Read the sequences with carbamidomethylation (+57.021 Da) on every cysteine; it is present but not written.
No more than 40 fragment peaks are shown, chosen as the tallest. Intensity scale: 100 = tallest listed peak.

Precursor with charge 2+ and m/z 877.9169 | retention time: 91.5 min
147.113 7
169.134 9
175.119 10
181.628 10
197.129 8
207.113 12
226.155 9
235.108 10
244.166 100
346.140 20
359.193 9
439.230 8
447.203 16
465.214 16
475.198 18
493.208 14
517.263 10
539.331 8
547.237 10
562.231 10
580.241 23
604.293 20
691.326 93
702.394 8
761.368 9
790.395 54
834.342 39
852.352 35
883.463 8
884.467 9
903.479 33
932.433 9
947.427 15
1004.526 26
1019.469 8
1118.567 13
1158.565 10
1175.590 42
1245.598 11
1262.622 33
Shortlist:
#1 [-17.0265]-QFSFSGNTLVSSSADPK	99%
Monoisotopic mass: 1753.8159 Da | Mass error: +1.9 ppm | Share of listed intensity explained: 84% | Bonds covered: 13 of 16 | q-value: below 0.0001
Ion assignments: 147.113 = y1 | 244.166 = y2 | 359.193 = y3 | 517.263 = y5 | 604.293 = y6 | 691.326 = y7 | 790.395 = y8 | 903.479 = y9 | 1004.526 = y10 | 1118.567 = y11 | 1175.590 = y12 | 1262.622 = y13 | 346.140 = b3 | 493.208 = b4 | 580.241 = b5 | 852.352 = b8 | 226.155 = y2-H2O | 1158.565 = y12-NH3 | 1245.598 = y13-NH3 | 475.198 = b4-H2O | 562.231 = b5-H2O | 834.342 = b8-H2O | 947.427 = b9-H2O | 465.214 = a4 | 207.113 = internal-FS-CO | 235.108 = internal-FS

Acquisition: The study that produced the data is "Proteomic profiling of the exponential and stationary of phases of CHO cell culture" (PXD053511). Sample from Cricetulus griseus. Sample details: strain: CHO-K1GS (non-antibody producing); material: cell pellet; medium: CD FortiCHO with 4 mM L-glutamine; treatment: cycloheximide before harvest; dose: 100 µg/ml for 5 min; time: 96 h (exponential phase). Digestion: trypsin. Spectra were recorded on Orbitrap Eclipse using HCD fragmentation.